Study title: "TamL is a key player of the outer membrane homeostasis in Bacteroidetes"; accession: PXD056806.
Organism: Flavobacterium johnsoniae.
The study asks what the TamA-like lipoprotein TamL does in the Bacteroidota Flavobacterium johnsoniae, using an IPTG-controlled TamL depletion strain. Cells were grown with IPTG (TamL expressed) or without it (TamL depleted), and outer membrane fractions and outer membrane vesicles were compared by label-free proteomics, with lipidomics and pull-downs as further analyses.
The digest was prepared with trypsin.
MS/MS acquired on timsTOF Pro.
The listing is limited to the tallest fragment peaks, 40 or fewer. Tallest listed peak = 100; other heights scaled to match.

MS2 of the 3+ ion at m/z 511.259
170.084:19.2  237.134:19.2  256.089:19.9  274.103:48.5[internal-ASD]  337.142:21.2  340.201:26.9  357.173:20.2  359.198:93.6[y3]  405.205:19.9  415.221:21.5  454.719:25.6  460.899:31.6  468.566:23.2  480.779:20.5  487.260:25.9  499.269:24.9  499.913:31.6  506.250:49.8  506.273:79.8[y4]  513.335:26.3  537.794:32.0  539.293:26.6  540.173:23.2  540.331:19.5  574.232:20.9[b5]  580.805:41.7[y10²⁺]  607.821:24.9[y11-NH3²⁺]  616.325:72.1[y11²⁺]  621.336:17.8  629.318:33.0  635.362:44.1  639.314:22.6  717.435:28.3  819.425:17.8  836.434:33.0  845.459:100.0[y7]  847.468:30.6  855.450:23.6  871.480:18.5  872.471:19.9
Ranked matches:
* NWASDIPNKFPSR	very high
Molecular formula: C69H102N20O20 | Explained intensity: 37% | Bonds covered: 6 of 12 | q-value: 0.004 | Protein: Metallophosphoesterase (Fjoh_4929, A5FA43) | Residues: 393-405 | Taxon: Flavobacterium johnsoniae | Specificity: one end was not made by the enzyme | Order not shown by the fragments: N1-W2, S4-D5, P7-K9, P11-R13